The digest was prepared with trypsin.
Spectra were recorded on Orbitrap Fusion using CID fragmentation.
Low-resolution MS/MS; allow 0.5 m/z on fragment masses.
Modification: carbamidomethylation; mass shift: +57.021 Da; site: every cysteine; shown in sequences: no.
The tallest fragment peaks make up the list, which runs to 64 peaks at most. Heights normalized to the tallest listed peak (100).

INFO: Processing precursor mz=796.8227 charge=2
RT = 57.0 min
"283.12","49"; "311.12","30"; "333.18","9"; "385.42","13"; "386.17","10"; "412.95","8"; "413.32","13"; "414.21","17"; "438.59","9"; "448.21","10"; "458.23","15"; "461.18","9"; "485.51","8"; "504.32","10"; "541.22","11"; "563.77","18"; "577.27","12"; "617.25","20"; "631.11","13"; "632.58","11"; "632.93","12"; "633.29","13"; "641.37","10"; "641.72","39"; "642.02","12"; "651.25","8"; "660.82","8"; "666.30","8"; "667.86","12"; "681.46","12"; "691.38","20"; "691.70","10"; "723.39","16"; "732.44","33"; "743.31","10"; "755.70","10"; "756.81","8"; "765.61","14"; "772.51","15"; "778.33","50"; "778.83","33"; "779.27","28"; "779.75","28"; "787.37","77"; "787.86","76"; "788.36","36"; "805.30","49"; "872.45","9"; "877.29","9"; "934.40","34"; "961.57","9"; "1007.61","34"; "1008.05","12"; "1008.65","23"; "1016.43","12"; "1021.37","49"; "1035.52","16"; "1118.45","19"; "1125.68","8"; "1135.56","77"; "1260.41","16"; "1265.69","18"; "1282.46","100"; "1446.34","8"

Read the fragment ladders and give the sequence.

Neutral precursor mass: 1591.631 Da, from m/z 796.8227 at charge 2+.

y ions in order from the C-terminus, measured from water plus a proton (19.018):
y? 333.18: +314.16 = a mass that would fit K/Q + W
y? 448.21: +115.03 = D
y? 577.27: +129.06 = E
y? 691.38: +114.11 = N
y? 805.30: +113.92 = N
y? 934.40: +129.10 = E
y? 1021.37: +86.97 = S
y? 1135.56: +114.19 = N
y? 1282.46: +146.90 = F
Gap between the last y ion and the whole peptide (MH+): 310.18 = a mass that would fit F + Y, or M(+15.99) + Y

Series: b; read from: N-terminus; start: a proton (1.007):
b2 311.12: +310.11 = a mass that would fit F + Y, or M(+15.99) + Y
b3 458.23: +147.11 = F
b? 1016.43: +558.20 = residues not identified by this step
b? 1260.41: +243.98 = a mass that would fit D + E, or F + P, or L/I + M, or M(+15.99) + P
Delta mass, final b ion to full peptide (MH+ minus water): 314.22 = a mass that would fit K/Q + W

Reading, N- to C-terminus: <gap 310.11>FNSENNED<gap 314.16> (unresolved stretches are given as masses).

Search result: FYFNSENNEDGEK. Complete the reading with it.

FY weighs 310.132, for the gap of 310.11.
GEK weighs 314.159, for the gap of 314.16.
The peptide's calculated mass is 1591.643 Da.

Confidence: firm
Fragment ions: 1282.46 y11, 1135.56 y10, 787.86 precursor-H2O²⁺, 1021.37 y9, 805.30 y7, 283.12 a2, 641.72 y11²⁺, 934.40 y8, 311.12 b2, 691.38 y6, 1118.45 y10-NH3, 723.39 y12²⁺, 1260.41 b10, 458.23 b3, 1016.43 b8, 577.27 y5, 448.21 y4, 333.18 y3